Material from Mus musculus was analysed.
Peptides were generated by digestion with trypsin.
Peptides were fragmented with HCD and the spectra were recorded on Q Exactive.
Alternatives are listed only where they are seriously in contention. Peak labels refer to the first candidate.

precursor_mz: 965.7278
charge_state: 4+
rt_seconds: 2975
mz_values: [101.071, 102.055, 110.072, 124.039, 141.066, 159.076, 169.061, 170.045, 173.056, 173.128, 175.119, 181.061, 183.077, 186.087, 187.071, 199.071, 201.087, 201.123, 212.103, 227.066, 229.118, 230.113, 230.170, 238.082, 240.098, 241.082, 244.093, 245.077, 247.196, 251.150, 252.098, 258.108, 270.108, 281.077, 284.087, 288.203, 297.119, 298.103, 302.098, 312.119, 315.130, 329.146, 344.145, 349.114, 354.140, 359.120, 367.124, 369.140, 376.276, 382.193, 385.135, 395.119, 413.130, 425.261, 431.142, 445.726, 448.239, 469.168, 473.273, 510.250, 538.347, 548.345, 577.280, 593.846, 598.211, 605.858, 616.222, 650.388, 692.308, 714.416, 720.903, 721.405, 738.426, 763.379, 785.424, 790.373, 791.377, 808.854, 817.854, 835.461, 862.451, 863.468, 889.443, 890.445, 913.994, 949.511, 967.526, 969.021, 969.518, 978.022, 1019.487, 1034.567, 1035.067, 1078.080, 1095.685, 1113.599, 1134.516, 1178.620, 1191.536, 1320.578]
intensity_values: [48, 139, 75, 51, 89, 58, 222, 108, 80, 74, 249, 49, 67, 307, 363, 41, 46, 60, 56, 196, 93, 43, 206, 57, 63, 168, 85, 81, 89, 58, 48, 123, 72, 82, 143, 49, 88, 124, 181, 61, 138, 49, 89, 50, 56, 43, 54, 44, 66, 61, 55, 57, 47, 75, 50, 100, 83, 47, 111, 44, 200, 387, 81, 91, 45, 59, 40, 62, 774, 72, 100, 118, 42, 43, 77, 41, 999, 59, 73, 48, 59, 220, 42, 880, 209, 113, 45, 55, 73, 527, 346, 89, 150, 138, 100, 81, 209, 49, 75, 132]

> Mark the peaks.
175.12 = y1 | 288.20 = y2 | 425.26 = y3 | 538.35 = y4 | 738.43 = y6 | 1095.69 = y7 | 548.35 = y7++ | 605.86 = y8++ | 720.90 = y10++ | 785.42 = y11++ | 863.47 = y13++ | 913.99 = y14++ | 949.51 = y15++ | 978.02 = y16++ | 1034.57 = y17++ | 1078.08 = y18++ | 1113.60 = y19++ | 448.24 = b1 | 577.28 = b2 | 692.31 = b3 | 791.38 = b4 | 890.45 = b5 | 1019.49 = b6 | 1134.52 = b7 | 1191.54 = b8 | 1320.58 = b9 | 721.41 = y6-NH3 | 969.02 = y16-H2O++ | 969.52 = y16-NH3++ | 763.38 = a4 | 862.45 = a5 | 141.07 = internal-AS-H2O | 159.08 = internal-AS | 169.06 = internal-GE-H2O | 173.06 = internal-DG | 173.13 = internal-SL-CO | 183.08 = internal-EA-H2O | 186.09 = internal-GQ | 187.07 = internal-GE | 201.09 = internal-EA | 201.12 = internal-SL | 212.10 = internal-GAT-H2O | 227.07 = internal-ED-H2O | 229.12 = internal-VE | 230.11 = internal-GAT | 240.10 = internal-QE-H2O | 244.09 = internal-GEG | 245.08 = internal-ED | 251.15 = internal-LH | 258.11 = internal-QE | 284.09 = internal-EDG-H2O | 297.12 = internal-EGQ-H2O | 302.10 = internal-EDG | 315.13 = internal-EGQ | 329.15 = internal-QEA | 344.15 = internal-EDV | 359.12 = internal-DGEG | 431.14 = internal-EDGE | 101.07 = imm(Q) | 102.06 = imm(E) | 110.07 = imm(H) | 230.17 = whole tag | 1035.07 = y17++ iso1

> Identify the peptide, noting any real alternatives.
[TMT6plex]-W[Dioxidation]EDVVEDGEGQEASLGATGVETEDK[TMT6plex]AELHLR
How sure: probable